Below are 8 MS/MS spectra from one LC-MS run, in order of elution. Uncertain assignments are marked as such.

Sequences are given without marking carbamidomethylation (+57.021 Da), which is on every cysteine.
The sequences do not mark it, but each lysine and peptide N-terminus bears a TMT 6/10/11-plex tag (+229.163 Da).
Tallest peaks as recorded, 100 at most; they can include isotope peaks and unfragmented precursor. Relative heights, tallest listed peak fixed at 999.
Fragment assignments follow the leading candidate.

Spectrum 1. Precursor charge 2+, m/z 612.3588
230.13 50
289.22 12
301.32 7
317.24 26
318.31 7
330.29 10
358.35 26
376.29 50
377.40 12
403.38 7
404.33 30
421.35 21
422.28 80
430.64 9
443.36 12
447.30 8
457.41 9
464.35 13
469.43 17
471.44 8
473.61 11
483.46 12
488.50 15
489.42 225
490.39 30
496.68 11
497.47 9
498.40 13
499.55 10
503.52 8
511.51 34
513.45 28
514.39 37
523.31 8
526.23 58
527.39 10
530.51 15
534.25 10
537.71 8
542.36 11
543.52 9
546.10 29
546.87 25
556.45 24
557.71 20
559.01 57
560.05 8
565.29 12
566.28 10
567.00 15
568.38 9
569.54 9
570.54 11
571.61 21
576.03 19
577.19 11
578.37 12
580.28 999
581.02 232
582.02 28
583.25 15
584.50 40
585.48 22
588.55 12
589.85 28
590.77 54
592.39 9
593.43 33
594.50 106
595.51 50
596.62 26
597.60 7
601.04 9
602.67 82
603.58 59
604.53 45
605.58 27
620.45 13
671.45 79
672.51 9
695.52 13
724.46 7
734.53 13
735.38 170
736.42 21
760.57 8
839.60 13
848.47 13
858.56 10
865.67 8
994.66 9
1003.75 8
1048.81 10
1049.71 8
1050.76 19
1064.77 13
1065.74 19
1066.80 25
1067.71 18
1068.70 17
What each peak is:
376.29: y1
489.42: y2
317.24: b1
735.38: b5
358.35: y1-H2O
377.40: y1 isotope
490.39: y2 isotope
736.42: b5 isotope
What it could be:
* SM[Oxidation]GVN[Deamidated]LK, 0.98
Bonds covered: 3 of 6

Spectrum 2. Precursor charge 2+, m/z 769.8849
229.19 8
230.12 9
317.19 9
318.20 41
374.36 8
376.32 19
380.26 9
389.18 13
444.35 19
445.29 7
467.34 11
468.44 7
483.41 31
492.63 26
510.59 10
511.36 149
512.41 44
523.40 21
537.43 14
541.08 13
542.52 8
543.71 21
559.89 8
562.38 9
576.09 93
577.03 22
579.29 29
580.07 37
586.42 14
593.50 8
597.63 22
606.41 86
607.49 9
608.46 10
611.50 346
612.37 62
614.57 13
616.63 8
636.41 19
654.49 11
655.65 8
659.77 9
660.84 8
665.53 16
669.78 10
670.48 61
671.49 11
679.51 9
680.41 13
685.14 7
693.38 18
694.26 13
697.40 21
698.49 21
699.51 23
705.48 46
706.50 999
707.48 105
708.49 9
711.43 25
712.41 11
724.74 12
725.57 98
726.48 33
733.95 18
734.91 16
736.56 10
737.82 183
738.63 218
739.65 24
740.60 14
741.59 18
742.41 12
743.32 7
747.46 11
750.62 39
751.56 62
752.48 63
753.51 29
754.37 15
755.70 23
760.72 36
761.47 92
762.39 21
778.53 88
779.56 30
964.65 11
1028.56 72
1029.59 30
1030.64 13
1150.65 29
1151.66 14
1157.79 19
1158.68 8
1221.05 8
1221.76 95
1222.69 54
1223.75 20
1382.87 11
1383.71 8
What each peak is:
318.20: y3
1028.56: y11
511.36: b3
778.53: b6
1150.65: b10
576.09: b10++
1221.76: b11
611.50: b11++
725.57: b13++
483.41: a3
750.62: a6
512.41: b3 isotope
779.56: b6 isotope
1029.59: y11 isotope
1151.66: b10 isotope
What it could be:
* SGHPGLPM[Oxidation]GAAPMA, 0.90
* SGHPGLP[Oxidation]MGAAPMA, 0.10
The fragments leave the site open.
Bonds covered: 5 of 13
Species: Synechococcus elongatus
Termini: one end was not made by the enzyme

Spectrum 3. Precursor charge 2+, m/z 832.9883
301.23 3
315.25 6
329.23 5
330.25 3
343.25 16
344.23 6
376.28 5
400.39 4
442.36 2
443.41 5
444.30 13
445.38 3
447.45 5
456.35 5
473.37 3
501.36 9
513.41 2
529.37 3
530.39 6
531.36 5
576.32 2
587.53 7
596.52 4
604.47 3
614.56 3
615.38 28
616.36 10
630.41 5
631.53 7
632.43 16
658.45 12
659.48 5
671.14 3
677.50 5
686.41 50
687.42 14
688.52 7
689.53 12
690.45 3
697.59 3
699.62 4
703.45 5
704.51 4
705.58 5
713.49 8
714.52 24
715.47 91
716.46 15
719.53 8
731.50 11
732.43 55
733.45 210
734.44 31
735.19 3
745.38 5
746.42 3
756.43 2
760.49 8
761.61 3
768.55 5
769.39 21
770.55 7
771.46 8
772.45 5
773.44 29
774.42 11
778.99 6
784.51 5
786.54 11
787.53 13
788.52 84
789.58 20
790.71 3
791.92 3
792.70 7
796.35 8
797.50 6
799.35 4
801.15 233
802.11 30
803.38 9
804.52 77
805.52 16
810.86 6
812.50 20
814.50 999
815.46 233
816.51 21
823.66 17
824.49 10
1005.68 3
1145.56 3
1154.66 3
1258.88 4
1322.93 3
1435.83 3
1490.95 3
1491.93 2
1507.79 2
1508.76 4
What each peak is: no assignments
What it could be: none found

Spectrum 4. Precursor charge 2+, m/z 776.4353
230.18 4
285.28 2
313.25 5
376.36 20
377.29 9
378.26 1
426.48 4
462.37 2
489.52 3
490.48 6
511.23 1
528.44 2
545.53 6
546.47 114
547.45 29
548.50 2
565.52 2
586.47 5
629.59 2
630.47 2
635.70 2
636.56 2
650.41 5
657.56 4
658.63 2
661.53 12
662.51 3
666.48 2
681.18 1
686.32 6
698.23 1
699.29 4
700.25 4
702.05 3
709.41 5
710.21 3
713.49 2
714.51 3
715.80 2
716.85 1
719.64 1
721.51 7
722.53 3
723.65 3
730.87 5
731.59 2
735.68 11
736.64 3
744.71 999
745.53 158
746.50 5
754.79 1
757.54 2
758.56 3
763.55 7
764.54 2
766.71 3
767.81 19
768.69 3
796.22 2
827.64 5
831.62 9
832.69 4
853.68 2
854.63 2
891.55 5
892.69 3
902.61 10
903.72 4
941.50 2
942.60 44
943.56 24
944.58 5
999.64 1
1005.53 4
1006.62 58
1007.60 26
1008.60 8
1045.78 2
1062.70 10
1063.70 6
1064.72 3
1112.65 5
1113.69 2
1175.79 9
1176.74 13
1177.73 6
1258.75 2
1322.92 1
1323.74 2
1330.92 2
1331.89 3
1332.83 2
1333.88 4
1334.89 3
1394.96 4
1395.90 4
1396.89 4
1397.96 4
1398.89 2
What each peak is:
546.47: y3
1006.62: b7
547.45: y3 isotope
1007.60: b7 isotope
What it could be:
* M[Oxidation]LCAGIDGIK, 0.90
Bonds covered: 1 of 9
Termini: one end was not made by the enzyme

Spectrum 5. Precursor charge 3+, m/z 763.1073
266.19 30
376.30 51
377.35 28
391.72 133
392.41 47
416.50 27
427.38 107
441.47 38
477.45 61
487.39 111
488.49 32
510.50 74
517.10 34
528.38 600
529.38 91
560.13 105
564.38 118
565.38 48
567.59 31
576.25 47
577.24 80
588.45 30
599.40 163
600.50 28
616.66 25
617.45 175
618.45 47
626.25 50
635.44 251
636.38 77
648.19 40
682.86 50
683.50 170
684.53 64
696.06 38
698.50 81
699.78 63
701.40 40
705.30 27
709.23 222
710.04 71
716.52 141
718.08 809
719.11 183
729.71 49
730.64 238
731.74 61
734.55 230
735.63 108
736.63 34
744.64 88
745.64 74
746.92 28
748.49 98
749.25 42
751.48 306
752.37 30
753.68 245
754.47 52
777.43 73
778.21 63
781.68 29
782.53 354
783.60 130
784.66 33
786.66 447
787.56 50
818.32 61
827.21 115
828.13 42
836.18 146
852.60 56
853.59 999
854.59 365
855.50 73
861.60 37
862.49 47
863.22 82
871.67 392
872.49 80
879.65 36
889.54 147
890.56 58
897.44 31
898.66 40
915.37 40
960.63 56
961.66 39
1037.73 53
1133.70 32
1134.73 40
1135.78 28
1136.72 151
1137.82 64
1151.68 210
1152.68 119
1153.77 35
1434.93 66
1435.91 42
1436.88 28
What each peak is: no assignments
What it could be: no confident match

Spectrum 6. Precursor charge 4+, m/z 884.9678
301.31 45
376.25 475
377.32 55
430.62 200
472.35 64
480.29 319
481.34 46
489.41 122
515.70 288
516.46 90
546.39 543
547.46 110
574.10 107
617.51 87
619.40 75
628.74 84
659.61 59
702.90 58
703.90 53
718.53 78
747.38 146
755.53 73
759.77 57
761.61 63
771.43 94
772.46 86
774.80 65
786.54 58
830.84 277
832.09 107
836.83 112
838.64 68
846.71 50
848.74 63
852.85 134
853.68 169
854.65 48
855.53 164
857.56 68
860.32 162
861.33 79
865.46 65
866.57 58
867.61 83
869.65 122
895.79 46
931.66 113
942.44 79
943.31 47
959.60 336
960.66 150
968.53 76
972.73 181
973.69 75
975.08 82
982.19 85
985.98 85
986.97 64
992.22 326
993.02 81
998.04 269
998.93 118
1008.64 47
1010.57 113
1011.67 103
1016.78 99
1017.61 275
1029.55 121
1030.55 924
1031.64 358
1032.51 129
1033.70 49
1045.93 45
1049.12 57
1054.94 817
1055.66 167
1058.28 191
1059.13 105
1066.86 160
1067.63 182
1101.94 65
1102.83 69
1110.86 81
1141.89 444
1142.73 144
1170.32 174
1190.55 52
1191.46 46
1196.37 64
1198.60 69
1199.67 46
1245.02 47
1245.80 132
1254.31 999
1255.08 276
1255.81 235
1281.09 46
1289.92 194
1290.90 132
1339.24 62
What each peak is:
376.25: y1
489.41: y2
546.39: y3
617.51: y4
718.53: y5
846.71: y15++
1141.89: y20++
1170.32: y21++
1254.31: y23++
1289.92: y24++
1339.24: y25++
619.40: b3
747.38: b4
959.60: b6
480.29: b6++
1030.55: b7
1198.60: b9
1255.81: b10
377.32: y1 isotope
547.46: y3 isotope
960.66: b6 isotope
1031.64: b7 isotope
1199.67: b9 isotope
What it could be:
* EIM[Oxidation]QLVAPAGPMYQAGTLSGNPLAM[Dioxidation]TAGIK, 0.45
* EIM[Oxidation]QLVAPAGPM[Dioxidation]YQAGTLSGNPLAMTAGIK, 0.30
The fragments leave the site open.

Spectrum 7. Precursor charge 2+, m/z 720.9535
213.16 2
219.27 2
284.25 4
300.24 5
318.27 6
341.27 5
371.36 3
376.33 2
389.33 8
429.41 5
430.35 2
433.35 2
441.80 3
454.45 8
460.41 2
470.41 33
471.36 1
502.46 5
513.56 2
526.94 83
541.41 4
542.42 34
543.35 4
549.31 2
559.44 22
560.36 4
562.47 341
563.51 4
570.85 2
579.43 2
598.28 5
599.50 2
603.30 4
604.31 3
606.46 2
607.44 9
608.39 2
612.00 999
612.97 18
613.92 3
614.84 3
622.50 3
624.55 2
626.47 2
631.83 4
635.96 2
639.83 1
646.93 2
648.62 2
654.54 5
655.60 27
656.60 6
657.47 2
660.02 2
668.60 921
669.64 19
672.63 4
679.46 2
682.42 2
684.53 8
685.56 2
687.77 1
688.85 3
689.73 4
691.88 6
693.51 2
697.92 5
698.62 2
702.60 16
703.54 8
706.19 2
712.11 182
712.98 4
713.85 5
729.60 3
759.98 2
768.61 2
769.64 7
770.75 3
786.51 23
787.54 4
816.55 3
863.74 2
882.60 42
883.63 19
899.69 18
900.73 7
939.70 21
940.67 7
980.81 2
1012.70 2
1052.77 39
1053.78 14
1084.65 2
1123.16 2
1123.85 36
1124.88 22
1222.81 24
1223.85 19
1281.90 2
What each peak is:
559.44: y6
786.51: y9
542.42: b3
655.60: b4
882.60: b7
939.70: b8
1052.77: b9
526.94: b9++
1123.85: b10
1222.81: b11
712.11: precursor-H2O++
543.35: b3 isotope
560.36: y6 isotope
656.60: b4 isotope
787.54: y9 isotope
883.63: b7 isotope
940.67: b8 isotope
1053.78: b9 isotope
1124.88: b10 isotope
1223.85: b11 isotope
What it could be:
* QAILGGLGLAVLS, 0.90
Bonds covered: 7 of 12
Species: Synechococcus elongatus
Termini: one end was not made by the enzyme

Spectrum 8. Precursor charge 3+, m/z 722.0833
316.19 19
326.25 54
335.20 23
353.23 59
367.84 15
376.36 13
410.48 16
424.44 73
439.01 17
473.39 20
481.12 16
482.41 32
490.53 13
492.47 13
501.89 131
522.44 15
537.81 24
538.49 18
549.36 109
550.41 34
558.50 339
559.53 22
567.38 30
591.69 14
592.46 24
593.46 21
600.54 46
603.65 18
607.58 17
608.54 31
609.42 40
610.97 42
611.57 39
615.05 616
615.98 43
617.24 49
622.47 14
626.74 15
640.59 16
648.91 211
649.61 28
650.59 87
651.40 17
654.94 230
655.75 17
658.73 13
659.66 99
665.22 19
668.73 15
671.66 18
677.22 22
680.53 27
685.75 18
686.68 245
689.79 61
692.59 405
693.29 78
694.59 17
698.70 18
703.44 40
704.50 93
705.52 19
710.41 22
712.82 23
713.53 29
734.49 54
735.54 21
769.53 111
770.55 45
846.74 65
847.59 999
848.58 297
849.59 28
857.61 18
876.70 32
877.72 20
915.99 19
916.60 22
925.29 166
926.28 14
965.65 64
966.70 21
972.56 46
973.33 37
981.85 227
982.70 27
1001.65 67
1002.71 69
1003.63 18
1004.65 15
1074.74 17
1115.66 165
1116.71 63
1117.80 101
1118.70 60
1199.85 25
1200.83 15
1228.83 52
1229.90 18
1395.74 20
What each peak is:
769.53: y7
965.65: y9
734.49: b4
847.59: b5
1001.65: b7
1199.85: b9
600.54: b9++
648.91: b10++
925.29: b15++
981.85: b16++
650.59: y13-H2O++
735.54: b4 isotope
770.55: y7 isotope
848.58: b5 isotope
966.70: y9 isotope
1200.83: b9 isotope
What it could be:
* LM[Oxidation]LMIPGPTPVPEQVLLA, 0.65
* LMLM[Oxidation]IPGPTPVPEQVLLA, 0.10
The fragments leave the site open.

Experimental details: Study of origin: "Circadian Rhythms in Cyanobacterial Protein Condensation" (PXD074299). The origin of the sample is Synechococcus elongatus PCC 7942 = FACHB-805. Recorded for this sample: strain: PCC 7942; time: dusk; extract: insoluble pellet fraction. Digestion: trypsin. The peptide ions were fragmented by CID; the mass spectrometer was Orbitrap Fusion Lumos. Fragments were measured at unit resolution, so match them within 0.5 m/z.